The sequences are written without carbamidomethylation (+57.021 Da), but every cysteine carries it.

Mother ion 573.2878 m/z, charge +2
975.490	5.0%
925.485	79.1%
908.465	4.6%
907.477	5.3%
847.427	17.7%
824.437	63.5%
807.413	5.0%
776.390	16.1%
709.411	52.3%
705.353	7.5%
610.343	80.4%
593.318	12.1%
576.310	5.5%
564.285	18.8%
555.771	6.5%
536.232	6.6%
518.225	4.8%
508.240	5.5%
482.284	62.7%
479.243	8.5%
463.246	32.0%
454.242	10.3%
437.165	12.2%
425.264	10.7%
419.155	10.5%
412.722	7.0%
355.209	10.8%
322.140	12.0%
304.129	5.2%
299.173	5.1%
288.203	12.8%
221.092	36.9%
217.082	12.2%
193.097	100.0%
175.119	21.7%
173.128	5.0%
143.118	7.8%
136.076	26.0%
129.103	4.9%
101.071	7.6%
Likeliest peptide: GYTDVQGHLR (confidence 99%)
Modifications: none; Molecular formula: C49H76N16O16; Theoretical neutral mass: 1144.5625 Da; Precursor mass error: -1.3 ppm; Intensity explained: 89%; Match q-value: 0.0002; Protein match: Transcriptional regulator, TetR family (VC_1741, Q9KRA1); Organism: Vibrio cholerae
Peak annotations:
m/z 101.071: immonium Q
m/z 136.076: immonium Y
m/z 175.119: y1
m/z 193.097: a2
m/z 217.082: internal-TD
m/z 221.092: b2
m/z 288.203: y2
m/z 304.129: b3-18
m/z 322.140: b3
m/z 355.209: y6(2+)
m/z 412.722: y7(2+)
m/z 419.155: b4-18
m/z 425.264: y3
m/z 437.165: b4
m/z 454.242: y8-18(2+)
m/z 463.246: y8(2+)
m/z 482.284: y4
m/z 508.240: a5
m/z 518.225: b5-18
m/z 536.232: b5
m/z 564.285: prec-18(2+)
m/z 593.318: y5-17
m/z 610.343: y5
m/z 709.411: y6
m/z 807.413: y7-17
m/z 824.437: y7
m/z 907.477: y8-18
m/z 908.465: y8-17
m/z 925.485: y8

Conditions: The analysed material came from Vibrio cholerae O1 biovar El Tor str. N16961. Conditions of this sample: strain: N16961; material: membrane fraction; fraction: gel band 10. The proteins had been digested by trypsin. The measurements were made on Orbitrap Fusion Lumos.